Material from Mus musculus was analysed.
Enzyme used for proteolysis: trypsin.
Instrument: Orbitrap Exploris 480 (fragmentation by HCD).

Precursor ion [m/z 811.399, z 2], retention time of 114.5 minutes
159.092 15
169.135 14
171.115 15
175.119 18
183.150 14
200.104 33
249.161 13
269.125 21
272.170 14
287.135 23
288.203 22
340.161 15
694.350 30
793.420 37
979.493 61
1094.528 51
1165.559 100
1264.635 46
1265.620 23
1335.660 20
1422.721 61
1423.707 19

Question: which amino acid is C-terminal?
It is arginine (R).

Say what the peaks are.
imm W	159.092
y1+	175.119
b2+	200.104
b3-H2O+	269.125
b3+	287.135
y2+	288.203
b4-H2O+	340.161
y5+	694.350
y6+	793.420
y7+	979.493
y8+	1094.528
y9+	1165.559
y10+	1264.635
y11+	1335.660
y12+	1422.721

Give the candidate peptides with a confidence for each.
AQSAVADWVYNELR
Conf.: 0.99
Close rivals: none found